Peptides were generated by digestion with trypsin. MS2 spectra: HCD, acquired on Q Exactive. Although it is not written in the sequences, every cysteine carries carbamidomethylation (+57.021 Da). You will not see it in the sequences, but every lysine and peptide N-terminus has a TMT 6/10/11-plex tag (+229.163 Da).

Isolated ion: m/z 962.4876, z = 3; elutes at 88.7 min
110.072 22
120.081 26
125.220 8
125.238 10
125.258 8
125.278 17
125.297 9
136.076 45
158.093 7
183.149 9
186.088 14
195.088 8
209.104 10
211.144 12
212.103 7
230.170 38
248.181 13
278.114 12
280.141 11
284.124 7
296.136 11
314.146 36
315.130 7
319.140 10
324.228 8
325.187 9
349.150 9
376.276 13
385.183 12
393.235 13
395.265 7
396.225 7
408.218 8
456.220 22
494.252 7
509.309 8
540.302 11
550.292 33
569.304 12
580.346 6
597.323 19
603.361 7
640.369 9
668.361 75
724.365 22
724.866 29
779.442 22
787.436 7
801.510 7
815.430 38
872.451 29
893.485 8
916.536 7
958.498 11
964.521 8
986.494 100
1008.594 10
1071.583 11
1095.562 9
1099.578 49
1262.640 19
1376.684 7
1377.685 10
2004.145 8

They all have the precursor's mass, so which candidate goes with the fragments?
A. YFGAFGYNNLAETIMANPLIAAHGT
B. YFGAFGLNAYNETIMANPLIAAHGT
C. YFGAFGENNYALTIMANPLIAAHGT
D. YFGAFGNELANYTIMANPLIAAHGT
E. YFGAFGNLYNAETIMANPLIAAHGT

YFGAFGNLYNAETIMANPLIAAHGT, listed as E.

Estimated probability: 99%
Interpreted peaks: {"110.072": "imm H", "120.081": "imm F", "136.076": "imm Y", "158.093": "NA-CO internal", "183.149": "PL-CO internal", "186.088": "NA internal", "195.088": "HG internal", "209.104": "AH internal", "211.144": "PL internal", "212.103": "NP internal", "230.170": "cleaved tag", "278.114": "YN internal", "280.141": "AAH internal", "296.136": "y3-H2O", "314.146": "y3", "315.130": "NAE internal", "319.140": "FGN internal", "324.228": "PLI internal", "325.187": "NPL internal", "349.150": "YNA internal", "385.183": "y4", "393.235": "b1", "395.265": "PLIA internal", "396.225": "ANPL internal", "456.220": "y5", "540.302": "b2", "569.304": "y6", "597.323": "b3", "603.361": "PLIAAH internal", "640.369": "a4", "668.361": "b4", "779.442": "y8", "787.436": "a5", "815.430": "b5", "872.451": "b6", "893.485": "y9", "958.498": "a7", "964.521": "y10", "986.494": "b7", "1071.583": "a8", "1095.562": "y11", "1099.578": "b8", "1262.640": "b9", "1376.684": "b10", "1377.685": "b10 isotope"}